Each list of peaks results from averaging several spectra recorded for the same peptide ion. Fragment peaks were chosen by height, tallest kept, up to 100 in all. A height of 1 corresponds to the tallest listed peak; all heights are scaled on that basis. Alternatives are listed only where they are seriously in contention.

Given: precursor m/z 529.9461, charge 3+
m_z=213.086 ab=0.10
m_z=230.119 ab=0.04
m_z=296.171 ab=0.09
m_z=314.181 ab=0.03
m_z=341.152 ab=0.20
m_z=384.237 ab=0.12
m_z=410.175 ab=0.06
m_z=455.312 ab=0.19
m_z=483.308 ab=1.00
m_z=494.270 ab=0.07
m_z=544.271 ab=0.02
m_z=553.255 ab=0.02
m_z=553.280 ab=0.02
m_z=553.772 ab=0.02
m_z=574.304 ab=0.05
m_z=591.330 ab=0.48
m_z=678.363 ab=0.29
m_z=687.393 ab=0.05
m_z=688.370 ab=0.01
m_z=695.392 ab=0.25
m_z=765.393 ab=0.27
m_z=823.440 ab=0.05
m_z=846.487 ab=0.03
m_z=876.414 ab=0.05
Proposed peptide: RGVAVPDQSSPYGVR
Chance of being right: 0.99
Runners-up: -
Mods: none
Formula: C68H110N22O22
Calculated mass: 1586.8165 Da
Matched intensity: 94%
Cleavages seen: 7 of 14
Matched peaks: 483.308 (b5); 591.330 (y5); 678.363 (y6); 765.393 (y7); 695.392 (b7); 341.152 (internal PDQ); 455.312 (a5); 384.237 (b4); 213.086 (internal PD); 296.171 (y5^2); 494.270 (y4); 574.304 (y5-NH3); 876.414 (y8-NH3); 823.440 (b8); 314.181 (y3-NH3); 553.772 (y10^2 13C); 553.280 (y10^2); 544.271 (y10-H2O^2)

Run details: The sample is from Zea mays. Peptide fragmentation: CID.